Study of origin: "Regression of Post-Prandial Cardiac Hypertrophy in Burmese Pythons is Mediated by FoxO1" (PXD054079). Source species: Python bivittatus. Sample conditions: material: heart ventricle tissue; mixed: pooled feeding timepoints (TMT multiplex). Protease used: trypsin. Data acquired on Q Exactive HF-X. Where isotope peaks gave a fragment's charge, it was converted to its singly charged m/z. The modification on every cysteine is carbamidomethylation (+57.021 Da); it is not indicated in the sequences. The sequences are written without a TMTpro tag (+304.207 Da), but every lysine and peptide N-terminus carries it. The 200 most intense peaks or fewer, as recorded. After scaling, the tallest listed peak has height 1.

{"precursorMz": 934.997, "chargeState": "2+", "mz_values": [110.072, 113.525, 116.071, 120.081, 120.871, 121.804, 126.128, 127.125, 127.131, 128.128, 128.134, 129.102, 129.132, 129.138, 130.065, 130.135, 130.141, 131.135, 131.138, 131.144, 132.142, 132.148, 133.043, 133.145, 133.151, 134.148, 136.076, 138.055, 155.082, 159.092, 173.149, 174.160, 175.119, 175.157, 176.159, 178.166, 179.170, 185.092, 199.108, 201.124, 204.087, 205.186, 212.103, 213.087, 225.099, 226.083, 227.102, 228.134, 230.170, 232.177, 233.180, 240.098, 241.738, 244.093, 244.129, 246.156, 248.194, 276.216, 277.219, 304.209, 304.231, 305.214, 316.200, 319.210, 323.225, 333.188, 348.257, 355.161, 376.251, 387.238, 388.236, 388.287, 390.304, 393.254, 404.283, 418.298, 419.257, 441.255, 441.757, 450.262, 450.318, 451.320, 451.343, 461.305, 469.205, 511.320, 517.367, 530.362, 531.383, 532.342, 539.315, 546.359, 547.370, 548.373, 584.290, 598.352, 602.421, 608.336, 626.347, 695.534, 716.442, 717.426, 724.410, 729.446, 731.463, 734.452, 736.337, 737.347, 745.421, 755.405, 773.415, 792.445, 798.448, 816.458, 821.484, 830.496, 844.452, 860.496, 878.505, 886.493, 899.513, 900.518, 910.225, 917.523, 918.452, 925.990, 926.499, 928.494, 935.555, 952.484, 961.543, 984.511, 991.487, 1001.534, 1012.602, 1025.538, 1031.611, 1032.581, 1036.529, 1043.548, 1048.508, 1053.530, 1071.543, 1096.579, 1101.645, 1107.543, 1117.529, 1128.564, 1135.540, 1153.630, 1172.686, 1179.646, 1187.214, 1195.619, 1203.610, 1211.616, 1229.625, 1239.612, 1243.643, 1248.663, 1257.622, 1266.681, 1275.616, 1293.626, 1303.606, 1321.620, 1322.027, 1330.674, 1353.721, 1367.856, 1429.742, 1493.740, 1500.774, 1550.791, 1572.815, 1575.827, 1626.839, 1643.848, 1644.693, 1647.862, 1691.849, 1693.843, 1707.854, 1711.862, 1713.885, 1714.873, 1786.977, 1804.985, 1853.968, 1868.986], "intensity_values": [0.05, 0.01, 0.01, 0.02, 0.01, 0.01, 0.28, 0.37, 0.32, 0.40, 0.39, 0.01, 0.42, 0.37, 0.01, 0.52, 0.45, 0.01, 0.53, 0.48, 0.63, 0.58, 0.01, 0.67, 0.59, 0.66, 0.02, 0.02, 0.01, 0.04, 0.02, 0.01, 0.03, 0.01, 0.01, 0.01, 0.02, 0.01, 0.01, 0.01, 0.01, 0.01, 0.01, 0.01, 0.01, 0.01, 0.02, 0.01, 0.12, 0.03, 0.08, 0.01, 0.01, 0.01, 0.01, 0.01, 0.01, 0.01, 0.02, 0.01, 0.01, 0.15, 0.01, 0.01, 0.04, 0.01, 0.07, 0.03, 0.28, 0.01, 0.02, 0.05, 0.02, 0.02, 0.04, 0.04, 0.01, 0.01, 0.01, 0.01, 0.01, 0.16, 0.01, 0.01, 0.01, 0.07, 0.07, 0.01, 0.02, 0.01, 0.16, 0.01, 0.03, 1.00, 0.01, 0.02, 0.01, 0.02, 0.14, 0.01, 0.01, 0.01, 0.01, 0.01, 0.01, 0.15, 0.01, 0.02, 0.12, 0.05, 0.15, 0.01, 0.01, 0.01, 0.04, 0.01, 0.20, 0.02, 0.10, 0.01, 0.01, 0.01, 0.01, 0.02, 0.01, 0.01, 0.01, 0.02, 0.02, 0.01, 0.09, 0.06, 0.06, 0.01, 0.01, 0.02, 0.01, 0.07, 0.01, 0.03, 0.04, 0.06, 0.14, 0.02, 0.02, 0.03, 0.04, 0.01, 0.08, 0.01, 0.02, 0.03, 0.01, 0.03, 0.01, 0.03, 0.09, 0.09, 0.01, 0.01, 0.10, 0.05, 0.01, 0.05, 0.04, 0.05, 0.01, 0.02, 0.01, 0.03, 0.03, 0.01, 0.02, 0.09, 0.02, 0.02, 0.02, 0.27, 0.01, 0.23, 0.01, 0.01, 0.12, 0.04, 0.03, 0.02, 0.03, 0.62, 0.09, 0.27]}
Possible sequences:
1. AYSFAM(ox)GSWPK | 0.99
Calculated monoisotopic mass: 1867.9788 Da
Backbone bonds with an ion: 10 of 10
Source protein: ERI1 exoribonuclease 3-like (LOC103066390, A0A9F2R6G6)
Location: 64-74
Observed mass: 1867.979 Da
Order not fixed by the main ion series: none
Fragment assignments:
* 120.081 = Imm-F
* 126.128 = tag reporter
* 127.125 = tag reporter
* 127.131 = tag reporter
* 128.128 = tag reporter
* 128.134 = tag reporter
* 129.132 = tag reporter
* 129.138 = tag reporter
* 130.135 = tag reporter
* 130.141 = tag reporter
* 131.135 = tag reporter
* 131.138 = tag reporter
* 131.144 = tag reporter
* 132.142 = tag reporter
* 132.148 = tag reporter
* 133.145 = tag reporter
* 133.151 = tag reporter
* 134.148 = tag reporter
* 136.076 = Imm-Y
* 159.092 = Imm-W
* 305.214 = intact tag
* 348.257 = a1
* 376.251 = b1
* 451.320 = y1
* 469.205 = int. YSFA
* 511.320 = a2
* 530.362 = y2-H2O
* 539.315 = b2
* 548.373 = y2
* 598.352 = a3
* 608.336 = b3-H2O
* 626.347 = b3
* 716.442 = y3-H2O
* 717.426 = y3-NH3
* 734.452 = y3
* 745.421 = a4
* 755.405 = b4-H2O
* 773.415 = b4
* 816.458 = a5
* 821.484 = y4
* 844.452 = b5
* 860.496 = y5-H2O
* 878.505 = y5
* 925.990 = precursor-H2O++
* 926.499 = precursor-H2O++ isotope
* 961.543 = y6-CH4SO
* 984.511 = b7-CH4SO
* 991.487 = b6
* 1025.538 = y6
* 1032.581 = y7-CH4SO
* 1048.508 = b7
* 1071.543 = b8-CH4SO
* 1096.579 = y7
* 1107.543 = a8
* 1117.529 = b8-H2O
* 1135.540 = b8
* 1179.646 = y8-CH4SO
* 1243.643 = y8
* 1257.622 = b9-CH4SO
* 1266.681 = y9-CH4SO
* 1293.626 = a9
* 1303.606 = b9-H2O
* 1321.620 = b9
* 1330.674 = y9
* 1429.742 = y10-CH4SO
* 1493.740 = y10
* 1868.986 = precursor